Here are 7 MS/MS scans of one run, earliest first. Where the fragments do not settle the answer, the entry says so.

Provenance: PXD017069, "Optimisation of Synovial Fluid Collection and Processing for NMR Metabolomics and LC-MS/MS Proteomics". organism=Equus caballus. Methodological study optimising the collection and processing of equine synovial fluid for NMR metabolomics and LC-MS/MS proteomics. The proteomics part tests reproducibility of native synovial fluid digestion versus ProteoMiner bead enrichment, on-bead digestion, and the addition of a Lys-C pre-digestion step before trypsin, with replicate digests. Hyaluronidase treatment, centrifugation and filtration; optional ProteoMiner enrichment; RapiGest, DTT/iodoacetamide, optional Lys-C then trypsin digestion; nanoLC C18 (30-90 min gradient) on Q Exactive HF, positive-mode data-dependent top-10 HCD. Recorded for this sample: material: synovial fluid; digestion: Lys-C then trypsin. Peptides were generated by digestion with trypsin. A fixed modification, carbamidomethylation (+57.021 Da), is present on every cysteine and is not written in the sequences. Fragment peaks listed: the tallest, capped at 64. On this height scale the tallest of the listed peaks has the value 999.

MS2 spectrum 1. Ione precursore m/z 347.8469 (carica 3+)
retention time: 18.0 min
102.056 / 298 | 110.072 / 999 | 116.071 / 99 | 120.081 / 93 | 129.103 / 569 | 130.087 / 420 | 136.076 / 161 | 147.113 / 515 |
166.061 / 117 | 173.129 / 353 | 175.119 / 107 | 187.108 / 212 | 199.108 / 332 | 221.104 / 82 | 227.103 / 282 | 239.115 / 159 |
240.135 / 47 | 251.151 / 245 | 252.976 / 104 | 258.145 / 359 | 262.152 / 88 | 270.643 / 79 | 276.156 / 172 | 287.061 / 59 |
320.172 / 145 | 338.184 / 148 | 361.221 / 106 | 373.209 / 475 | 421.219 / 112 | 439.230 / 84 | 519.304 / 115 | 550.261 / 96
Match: SLHTETPEK (0.99)
Molecular formula: C44H72N12O17; Mass error: +4.8 ppm; Intensity explained: 84%; Protein match: Alpha-2-macroglobulin (A2M, F6QAD8); Protein positions: 38-46
Peak identities:
102.056 / 298 [immonium E] | 110.072 / 999 [immonium H] | 116.071 / 99 [n/a] | 120.081 / 93 [n/a] | 129.103 / 569 [y(1)-H2O] | 130.087 / 420 [y(1)-NH3] | 136.076 / 161 [n/a] | 147.113 / 515 [y(1)] |
166.061 / 117 [n/a] | 173.129 / 353 [a(2)] | 175.119 / 107 [n/a] | 187.108 / 212 [y(3)²⁺] | 199.108 / 332 [internal TP] | 221.104 / 82 [internal HT-H2O] | 227.103 / 282 [internal PE] | 239.115 / 159 [internal HT] |
240.135 / 47 [n/a] | 251.151 / 245 [internal LH] | 252.976 / 104 [n/a] | 258.145 / 359 [y(2)-H2O] | 262.152 / 88 [n/a] | 270.643 / 79 [n/a] | 276.156 / 172 [y(2)] | 287.061 / 59 [n/a] |
320.172 / 145 [b(3)-H2O] | 338.184 / 148 [b(3)] | 361.221 / 106 [n/a] | 373.209 / 475 [y(3)] | 421.219 / 112 [b(4)-H2O] | 439.230 / 84 [b(4)] | 519.304 / 115 [n/a] | 550.261 / 96 [b(5)-H2O]

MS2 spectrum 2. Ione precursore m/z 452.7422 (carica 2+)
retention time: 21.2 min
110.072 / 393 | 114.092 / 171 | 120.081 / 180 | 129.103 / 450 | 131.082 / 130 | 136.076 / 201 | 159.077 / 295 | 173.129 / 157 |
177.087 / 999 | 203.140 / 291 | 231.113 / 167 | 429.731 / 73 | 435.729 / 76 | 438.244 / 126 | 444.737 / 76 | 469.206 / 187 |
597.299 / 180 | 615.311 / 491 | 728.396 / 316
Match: KPGSSGTLSA (0.60); something else (0.40)
Peak identities:
110.072 / 393 [n/a] | 114.092 / 171 [n/a] | 120.081 / 180 [n/a] | 129.103 / 450 [n/a] | 131.082 / 130 [n/a] | 136.076 / 201 [n/a] | 159.077 / 295 [y(2)-H2O] | 173.129 / 157 [n/a] |
177.087 / 999 [y(2)] | 203.140 / 291 [n/a] | 231.113 / 167 [n/a] | 429.731 / 73 [n/a] | 435.729 / 76 [n/a] | 438.244 / 126 [n/a] | 444.737 / 76 [n/a] | 469.206 / 187 [n/a] |
597.299 / 180 [b(7)-H2O] | 615.311 / 491 [b(7)] | 728.396 / 316 [b(8)]

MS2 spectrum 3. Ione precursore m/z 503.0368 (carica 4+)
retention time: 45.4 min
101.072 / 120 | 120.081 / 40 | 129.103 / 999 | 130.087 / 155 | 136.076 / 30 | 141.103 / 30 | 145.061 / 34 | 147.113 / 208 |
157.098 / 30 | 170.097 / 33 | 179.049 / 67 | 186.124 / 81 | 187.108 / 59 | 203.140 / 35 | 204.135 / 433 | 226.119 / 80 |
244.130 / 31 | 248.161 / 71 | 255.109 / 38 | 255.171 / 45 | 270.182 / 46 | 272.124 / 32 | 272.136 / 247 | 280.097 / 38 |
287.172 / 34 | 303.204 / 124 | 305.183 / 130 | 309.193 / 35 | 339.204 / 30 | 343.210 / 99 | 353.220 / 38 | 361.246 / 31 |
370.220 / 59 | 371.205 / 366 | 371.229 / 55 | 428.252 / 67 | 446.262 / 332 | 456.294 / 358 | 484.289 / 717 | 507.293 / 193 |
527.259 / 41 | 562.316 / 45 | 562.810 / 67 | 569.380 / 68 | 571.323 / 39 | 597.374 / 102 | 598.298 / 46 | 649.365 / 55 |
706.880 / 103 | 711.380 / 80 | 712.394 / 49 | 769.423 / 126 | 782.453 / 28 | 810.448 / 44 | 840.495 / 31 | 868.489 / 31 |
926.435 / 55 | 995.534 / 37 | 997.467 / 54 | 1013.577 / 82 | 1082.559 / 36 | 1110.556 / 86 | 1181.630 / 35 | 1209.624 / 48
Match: RDVLLN[+0.9840]GVQPSRADALVGK (0.99)
Molecular formula: C86H149N27O28; Mass error: +5.7 ppm; Intensity explained: 74%; Protein match: Complement C3 (C3, A0A9L0RG95); Protein positions: 377-395
Peak identities:
101.072 / 120 [immonium Q] | 120.081 / 40 [n/a] | 129.103 / 999 [y(1)-H2O] | 130.087 / 155 [y(1)-NH3] | 136.076 / 30 [n/a] | 141.103 / 30 [n/a] | 145.061 / 34 [n/a] | 147.113 / 208 [y(1)] |
157.098 / 30 [internal GV] | 170.097 / 33 [n/a] | 179.049 / 67 [n/a] | 186.124 / 81 [y(2)-H2O] | 187.108 / 59 [y(2)-NH3] | 203.140 / 35 [n/a] | 204.135 / 433 [y(2)] | 226.119 / 80 [internal QP] |
244.130 / 31 [n/a] | 248.161 / 71 [n/a] | 255.109 / 38 [b(2)-NH3] | 255.171 / 45 [n/a] | 270.182 / 46 [internal LVG] | 272.124 / 32 [internal N[+0.9840]GV] | 272.136 / 247 [b(2)] | 280.097 / 38 [n/a] |
287.172 / 34 [n/a] | 303.204 / 124 [y(3)] | 305.183 / 130 [n/a] | 309.193 / 35 [n/a] | 339.204 / 30 [n/a] | 343.210 / 99 [a(3)] | 353.220 / 38 [n/a] | 361.246 / 31 [n/a] |
370.220 / 59 [n/a] | 371.205 / 366 [b(3)] | 371.229 / 55 [n/a] | 428.252 / 67 [n/a] | 446.262 / 332 [n/a] | 456.294 / 358 [a(4)] | 484.289 / 717 [b(4)] | 507.293 / 193 [y(10)²⁺] |
527.259 / 41 [internal PSRAD] | 562.316 / 45 [y(11)-H2O²⁺] | 562.810 / 67 [y(11)-NH3²⁺] | 569.380 / 68 [a(5)] | 571.323 / 39 [y(11)²⁺] | 597.374 / 102 [b(5)] | 598.298 / 46 [internal PSRADA] | 649.365 / 55 [y(13)²⁺] |
706.880 / 103 [y(14)²⁺] | 711.380 / 80 [n/a] | 712.394 / 49 [n/a] | 769.423 / 126 [b(7)] | 782.453 / 28 [n/a] | 810.448 / 44 [n/a] | 840.495 / 31 [a(8)] | 868.489 / 31 [b(8)] |
926.435 / 55 [n/a] | 995.534 / 37 [n/a] | 997.467 / 54 [n/a] | 1013.577 / 82 [y(10)] | 1082.559 / 36 [n/a] | 1110.556 / 86 [n/a] | 1181.630 / 35 [n/a] | 1209.624 / 48 [n/a]

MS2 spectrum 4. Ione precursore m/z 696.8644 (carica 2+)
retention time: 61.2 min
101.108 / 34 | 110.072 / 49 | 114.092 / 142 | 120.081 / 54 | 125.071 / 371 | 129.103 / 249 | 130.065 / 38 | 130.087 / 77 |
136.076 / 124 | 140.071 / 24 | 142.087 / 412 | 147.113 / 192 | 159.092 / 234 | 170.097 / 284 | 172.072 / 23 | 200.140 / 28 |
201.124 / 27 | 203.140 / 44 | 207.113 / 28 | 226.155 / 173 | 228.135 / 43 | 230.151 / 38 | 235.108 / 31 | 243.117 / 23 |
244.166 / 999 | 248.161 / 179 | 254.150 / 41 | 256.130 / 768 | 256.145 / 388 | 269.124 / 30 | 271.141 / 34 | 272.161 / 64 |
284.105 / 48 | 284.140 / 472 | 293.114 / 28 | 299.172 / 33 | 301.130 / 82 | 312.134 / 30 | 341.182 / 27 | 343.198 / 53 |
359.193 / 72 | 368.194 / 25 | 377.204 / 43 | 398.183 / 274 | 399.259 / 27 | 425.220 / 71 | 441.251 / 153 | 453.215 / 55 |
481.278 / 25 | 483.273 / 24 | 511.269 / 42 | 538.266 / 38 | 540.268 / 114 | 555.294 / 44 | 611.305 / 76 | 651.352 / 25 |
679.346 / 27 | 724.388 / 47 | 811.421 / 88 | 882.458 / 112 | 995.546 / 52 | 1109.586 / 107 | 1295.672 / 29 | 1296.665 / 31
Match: PWNLASLAYETK (0.99)
Molecular formula: C65H97N15O19; Mass error: +4.1 ppm; Intensity explained: 44%; Protein match: Complement component C9 (C9, P48770); Protein positions: 196-207
Peak identities:
101.108 / 34 [immonium K] | 110.072 / 49 [n/a] | 114.092 / 142 [n/a] | 120.081 / 54 [n/a] | 125.071 / 371 [n/a] | 129.103 / 249 [y(1)-H2O] | 130.065 / 38 [n/a] | 130.087 / 77 [y(1)-NH3] |
136.076 / 124 [immonium Y] | 140.071 / 24 [n/a] | 142.087 / 412 [n/a] | 147.113 / 192 [y(1)] | 159.092 / 234 [immonium W] | 170.097 / 284 [n/a] | 172.072 / 23 [n/a] | 200.140 / 28 [n/a] |
201.124 / 27 [n/a] | 203.140 / 44 [n/a] | 207.113 / 28 [n/a] | 226.155 / 173 [n/a] | 228.135 / 43 [n/a] | 230.151 / 38 [y(2)-H2O] | 235.108 / 31 [n/a] | 243.117 / 23 [n/a] |
244.166 / 999 [n/a] | 248.161 / 179 [y(2)] | 254.150 / 41 [internal LAS-H2O] | 256.130 / 768 [n/a] | 256.145 / 388 [a(2)] | 269.124 / 30 [n/a] | 271.141 / 34 [n/a] | 272.161 / 64 [internal LAS] |
284.105 / 48 [n/a] | 284.140 / 472 [b(2)] | 293.114 / 28 [n/a] | 299.172 / 33 [internal NLA] | 301.130 / 82 [n/a] | 312.134 / 30 [n/a] | 341.182 / 27 [n/a] | 343.198 / 53 [internal ASLA] |
359.193 / 72 [y(3)-H2O] | 368.194 / 25 [n/a] | 377.204 / 43 [y(3)] | 398.183 / 274 [b(3)] | 399.259 / 27 [n/a] | 425.220 / 71 [n/a] | 441.251 / 153 [n/a] | 453.215 / 55 [n/a] |
481.278 / 25 [n/a] | 483.273 / 24 [a(4)] | 511.269 / 42 [b(4)] | 538.266 / 38 [n/a] | 540.268 / 114 [y(4)] | 555.294 / 44 [y(10)²⁺] | 611.305 / 76 [y(5)] | 651.352 / 25 [n/a] |
679.346 / 27 [n/a] | 724.388 / 47 [y(6)] | 811.421 / 88 [y(7)] | 882.458 / 112 [y(8)] | 995.546 / 52 [y(9)] | 1109.586 / 107 [y(10)] | 1295.672 / 29 [y(11)] | 1296.665 / 31 [y(11) 13C]

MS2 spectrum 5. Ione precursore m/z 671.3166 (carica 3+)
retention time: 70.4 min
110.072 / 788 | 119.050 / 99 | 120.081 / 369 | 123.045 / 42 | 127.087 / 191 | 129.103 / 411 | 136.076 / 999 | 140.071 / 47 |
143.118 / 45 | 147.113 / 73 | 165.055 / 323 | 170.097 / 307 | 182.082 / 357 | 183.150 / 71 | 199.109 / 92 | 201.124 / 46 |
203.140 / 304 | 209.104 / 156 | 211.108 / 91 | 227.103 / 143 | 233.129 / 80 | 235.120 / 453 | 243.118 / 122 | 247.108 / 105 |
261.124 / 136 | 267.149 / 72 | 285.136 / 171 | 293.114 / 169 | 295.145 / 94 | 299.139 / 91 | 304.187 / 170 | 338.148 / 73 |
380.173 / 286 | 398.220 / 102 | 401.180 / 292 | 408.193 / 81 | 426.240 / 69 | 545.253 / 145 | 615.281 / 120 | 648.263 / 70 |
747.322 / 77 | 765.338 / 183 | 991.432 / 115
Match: HPYFYGPELLFHAEEY (0.90)
Molecular formula: C99H126N20O26; Mass error: +6.3 ppm; Intensity explained: 61%; Protein match: Albumin (ALB, P35747); Protein positions: 169-184
Peak identities:
110.072 / 788 [immonium H] | 119.050 / 99 [n/a] | 120.081 / 369 [immonium F] | 123.045 / 42 [n/a] | 127.087 / 191 [n/a] | 129.103 / 411 [n/a] | 136.076 / 999 [immonium Y] | 140.071 / 47 [n/a] |
143.118 / 45 [n/a] | 147.113 / 73 [n/a] | 165.055 / 323 [n/a] | 170.097 / 307 [n/a] | 182.082 / 357 [y(1)] | 183.150 / 71 [n/a] | 199.109 / 92 [internal PE-CO] | 201.124 / 46 [n/a] |
203.140 / 304 [n/a] | 209.104 / 156 [internal HA] | 211.108 / 91 [n/a] | 227.103 / 143 [internal PE] | 233.129 / 80 [internal PY-CO] | 235.120 / 453 [b(2)] | 243.118 / 122 [n/a] | 247.108 / 105 [n/a] |
261.124 / 136 [internal PY] | 267.149 / 72 [n/a] | 285.136 / 171 [internal FH] | 293.114 / 169 [y(2)-H2O] | 295.145 / 94 [n/a] | 299.139 / 91 [n/a] | 304.187 / 170 [n/a] | 338.148 / 73 [internal HAE] |
380.173 / 286 [b(3)-H2O] | 398.220 / 102 [internal LFH] | 401.180 / 292 [n/a] | 408.193 / 81 [internal PYF] | 426.240 / 69 [n/a] | 545.253 / 145 [b(4)] | 615.281 / 120 [n/a] | 648.263 / 70 [y(5)] |
747.322 / 77 [b(6)-H2O] | 765.338 / 183 [b(6)] | 991.432 / 115 [b(8)]

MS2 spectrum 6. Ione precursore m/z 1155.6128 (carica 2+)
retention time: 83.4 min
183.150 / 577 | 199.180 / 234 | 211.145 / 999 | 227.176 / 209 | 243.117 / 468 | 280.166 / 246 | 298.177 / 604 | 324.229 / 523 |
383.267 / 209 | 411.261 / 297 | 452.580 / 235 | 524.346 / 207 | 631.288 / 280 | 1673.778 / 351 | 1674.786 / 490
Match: LLSPLLPDSLTTWEIHGMSLS (0.90)
Molecular formula: C105H168N24O32S; Mass error: +5.8 ppm; Intensity explained: 62%; Protein match: C4a anaphylatoxin (LOC100059239, A0A9L0R7H5); Protein positions: 794-814
Peak identities:
183.150 / 577 [n/a] | 199.180 / 234 [a(2)] | 211.145 / 999 [n/a] | 227.176 / 209 [b(2)] | 243.117 / 468 [n/a] | 280.166 / 246 [internal LSP-H2O] | 298.177 / 604 [internal LSP] | 324.229 / 523 [internal PLL] |
383.267 / 209 [a(4)] | 411.261 / 297 [b(4)] | 452.580 / 235 [n/a] | 524.346 / 207 [b(5)] | 631.288 / 280 [y(6)] | 1673.778 / 351 [y(15)] | 1674.786 / 490 [y(15) 13C]

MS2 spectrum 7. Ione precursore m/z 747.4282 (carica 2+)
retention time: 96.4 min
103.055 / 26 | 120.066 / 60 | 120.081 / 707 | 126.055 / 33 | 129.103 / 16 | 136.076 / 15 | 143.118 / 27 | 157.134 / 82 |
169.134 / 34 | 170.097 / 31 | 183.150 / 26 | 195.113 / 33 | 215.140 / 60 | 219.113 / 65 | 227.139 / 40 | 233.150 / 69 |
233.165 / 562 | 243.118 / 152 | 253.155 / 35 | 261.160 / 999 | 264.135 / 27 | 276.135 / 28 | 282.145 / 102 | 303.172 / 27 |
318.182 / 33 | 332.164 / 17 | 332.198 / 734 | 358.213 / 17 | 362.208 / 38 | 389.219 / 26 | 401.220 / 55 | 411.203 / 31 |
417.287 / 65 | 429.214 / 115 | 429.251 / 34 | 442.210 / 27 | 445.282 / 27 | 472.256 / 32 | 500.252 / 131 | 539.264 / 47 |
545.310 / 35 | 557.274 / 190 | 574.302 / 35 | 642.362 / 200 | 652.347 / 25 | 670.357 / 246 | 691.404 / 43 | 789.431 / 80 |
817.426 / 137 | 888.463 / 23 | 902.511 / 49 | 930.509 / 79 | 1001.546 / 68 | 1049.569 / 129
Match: IFAIPPSFAGIFLT (0.80); something else (0.20)
Peak identities:
103.055 / 26 [n/a] | 120.066 / 60 [y(1)] | 120.081 / 707 [immonium F] | 126.055 / 33 [n/a] | 129.103 / 16 [n/a] | 136.076 / 15 [n/a] | 143.118 / 27 [n/a] | 157.134 / 82 [n/a] |
169.134 / 34 [n/a] | 170.097 / 31 [n/a] | 183.150 / 26 [n/a] | 195.113 / 33 [internal PP] | 215.140 / 60 [y(2)-H2O] | 219.113 / 65 [internal FA] | 227.139 / 40 [n/a] | 233.150 / 69 [y(2)] |
233.165 / 562 [a(2)] | 243.118 / 152 [n/a] | 253.155 / 35 [n/a] | 261.160 / 999 [b(2)] | 264.135 / 27 [internal PPS-H2O] | 276.135 / 28 [internal FAG] | 282.145 / 102 [internal PPS] | 303.172 / 27 [n/a] |
318.182 / 33 [internal GIF] | 332.164 / 17 [internal PSF] | 332.198 / 734 [b(3)] | 358.213 / 17 [n/a] | 362.208 / 38 [y(3)-H2O] | 389.219 / 26 [internal FAGI] | 401.220 / 55 [n/a] | 411.203 / 31 [n/a] |
417.287 / 65 [a(4)] | 429.214 / 115 [internal PPSF] | 429.251 / 34 [internal FAIP] | 442.210 / 27 [n/a] | 445.282 / 27 [b(4)] | 472.256 / 32 [n/a] | 500.252 / 131 [internal PPSFA] | 539.264 / 47 [n/a] |
545.310 / 35 [n/a] | 557.274 / 190 [internal PPSFAG] | 574.302 / 35 [n/a] | 642.362 / 200 [n/a] | 652.347 / 25 [n/a] | 670.357 / 246 [n/a] | 691.404 / 43 [n/a] | 789.431 / 80 [n/a] |
817.426 / 137 [n/a] | 888.463 / 23 [n/a] | 902.511 / 49 [n/a] | 930.509 / 79 [n/a] | 1001.546 / 68 [b(10)] | 1049.569 / 129 [y(10)]